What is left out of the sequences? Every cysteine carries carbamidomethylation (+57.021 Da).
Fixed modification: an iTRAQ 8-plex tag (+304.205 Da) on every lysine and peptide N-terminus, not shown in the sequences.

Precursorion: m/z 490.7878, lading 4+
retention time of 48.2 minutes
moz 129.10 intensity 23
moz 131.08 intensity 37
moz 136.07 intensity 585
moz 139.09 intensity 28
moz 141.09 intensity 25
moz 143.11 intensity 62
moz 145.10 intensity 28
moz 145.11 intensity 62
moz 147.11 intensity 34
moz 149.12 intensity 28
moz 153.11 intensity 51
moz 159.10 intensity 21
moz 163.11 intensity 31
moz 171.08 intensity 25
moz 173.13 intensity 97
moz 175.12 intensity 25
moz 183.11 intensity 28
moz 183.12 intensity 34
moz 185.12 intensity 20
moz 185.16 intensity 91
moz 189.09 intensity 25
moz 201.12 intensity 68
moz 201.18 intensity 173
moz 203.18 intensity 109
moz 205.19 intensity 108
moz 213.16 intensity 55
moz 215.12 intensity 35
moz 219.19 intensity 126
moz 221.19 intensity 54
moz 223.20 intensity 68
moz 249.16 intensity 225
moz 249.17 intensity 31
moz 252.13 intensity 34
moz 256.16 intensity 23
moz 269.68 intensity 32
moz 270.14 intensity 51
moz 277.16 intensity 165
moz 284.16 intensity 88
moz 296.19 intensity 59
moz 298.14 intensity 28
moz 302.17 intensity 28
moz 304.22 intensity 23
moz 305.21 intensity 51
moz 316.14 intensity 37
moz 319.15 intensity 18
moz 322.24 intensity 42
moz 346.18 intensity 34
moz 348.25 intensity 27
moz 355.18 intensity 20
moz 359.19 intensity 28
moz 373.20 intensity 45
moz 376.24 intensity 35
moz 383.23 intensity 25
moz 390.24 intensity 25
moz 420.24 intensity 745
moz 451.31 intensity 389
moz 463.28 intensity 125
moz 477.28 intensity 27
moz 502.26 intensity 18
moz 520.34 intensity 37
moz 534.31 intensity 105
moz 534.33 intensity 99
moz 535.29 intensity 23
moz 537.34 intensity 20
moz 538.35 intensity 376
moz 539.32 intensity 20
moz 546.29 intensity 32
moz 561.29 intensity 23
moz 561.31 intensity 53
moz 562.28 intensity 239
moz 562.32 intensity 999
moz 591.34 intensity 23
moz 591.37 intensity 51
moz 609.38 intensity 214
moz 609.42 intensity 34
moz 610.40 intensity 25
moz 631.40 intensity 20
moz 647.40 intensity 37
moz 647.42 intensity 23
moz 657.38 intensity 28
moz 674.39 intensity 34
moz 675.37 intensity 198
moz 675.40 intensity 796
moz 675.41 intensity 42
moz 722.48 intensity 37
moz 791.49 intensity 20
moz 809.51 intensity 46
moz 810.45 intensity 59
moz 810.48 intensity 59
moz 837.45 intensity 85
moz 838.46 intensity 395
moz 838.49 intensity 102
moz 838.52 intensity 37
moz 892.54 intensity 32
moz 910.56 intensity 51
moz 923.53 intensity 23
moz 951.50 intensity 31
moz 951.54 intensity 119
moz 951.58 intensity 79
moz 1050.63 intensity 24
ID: DAAIYLVTSLASK
ID confidence: good, 90%
PTMs: only the fixed ones; Chemical formula: C75[13C]14H150N20[15N]2O26; Precursor mass error: -14.3 ppm; Bond coverage: 11 of 12; Protein: Exportin-2 (CSE1L, A0ABI7ZRW1); Location: 457-469; Taxon: Felis catus; Observed mass: 1959.122 Da; Order not fixed by the main ion series: none
Ions assigned: y1 451.31, y2 538.35, y2++ 269.68, y3 609.38, y4 722.48, y5 809.51, y6 910.56, b1 420.24, b3 562.32, b4 675.40, b5 838.46, b6 951.54, y2-H2O 520.34, y3-H2O 591.37, y3-H2O++ 296.19, y5-H2O 791.49, y6-H2O 892.54, b4-H2O 657.38, a2 463.28, a3 534.31, a4 647.40, int TS-H2O 171.08, int VT-H2O 183.11, int LV-CO 185.16, int TS 189.09, int VT 201.12, int LV 213.16, int IY-CO 249.16, int IY 277.16, int SLAS 359.19, int IYL 390.24, Imm-Y 136.07, cleaved tag 305.21

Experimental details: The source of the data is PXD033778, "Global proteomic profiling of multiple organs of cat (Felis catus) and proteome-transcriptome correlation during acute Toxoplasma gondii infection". The sample was taken from Felis catus. Recorded for this sample: time: 7 days post-infection. The protein sample was treated with trypsin for digestion. The mass spectrometer was TripleTOF 5600.